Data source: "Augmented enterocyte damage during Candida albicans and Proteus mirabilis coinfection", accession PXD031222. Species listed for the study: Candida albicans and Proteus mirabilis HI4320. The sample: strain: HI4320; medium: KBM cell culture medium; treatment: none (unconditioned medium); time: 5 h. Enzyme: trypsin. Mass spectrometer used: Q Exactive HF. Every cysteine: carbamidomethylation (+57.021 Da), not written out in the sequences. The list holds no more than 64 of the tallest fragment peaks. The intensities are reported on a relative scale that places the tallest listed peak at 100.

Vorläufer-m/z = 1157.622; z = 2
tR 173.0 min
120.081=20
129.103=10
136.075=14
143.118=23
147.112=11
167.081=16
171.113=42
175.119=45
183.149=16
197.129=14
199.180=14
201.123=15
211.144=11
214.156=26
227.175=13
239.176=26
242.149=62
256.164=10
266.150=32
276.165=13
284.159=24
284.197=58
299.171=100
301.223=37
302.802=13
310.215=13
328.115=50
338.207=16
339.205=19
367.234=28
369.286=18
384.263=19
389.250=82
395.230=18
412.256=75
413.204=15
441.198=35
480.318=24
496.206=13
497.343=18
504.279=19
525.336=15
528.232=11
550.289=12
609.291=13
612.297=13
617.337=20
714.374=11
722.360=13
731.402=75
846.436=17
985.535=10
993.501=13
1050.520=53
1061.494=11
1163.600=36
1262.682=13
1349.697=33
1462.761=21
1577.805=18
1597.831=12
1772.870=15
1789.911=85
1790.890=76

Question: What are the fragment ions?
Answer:
175.119 y1 +R
276.165 y2 +T
389.250 y3 +I
504.279 y4 +D
731.402 y6 +NL
846.436 y7 +D
993.501 y8 +F
1050.520 y9 +G
1163.600 y10 +I
1262.682 y11 +V
1349.697 y12 +S
1462.761 y13 +L
1577.805 y14 +D
1789.911 y16 +PD
171.113 b2 +LG
284.197 b3 +L
412.256 b4 +Q
525.336 b5 +L
714.374 y6-NH3
1772.870 y16-NH3
395.230 b4-NH3
143.118 a2
384.263 a4
497.343 a5
183.149 LP-CO internal
201.123 LS internal
211.144 LP internal
214.156 LQ-CO internal
242.149 LQ internal
299.171 GLQ internal
328.115 PDD internal
339.205 QLP internal
441.198 LPDD internal
528.232 PDDLS internal
120.081 imm F

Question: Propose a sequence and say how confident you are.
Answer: LGLQLPDDLSVIGFDNLDITR (99%)

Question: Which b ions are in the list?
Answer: b2, b3, b4 and b5.

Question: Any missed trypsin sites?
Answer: No missed cleavages.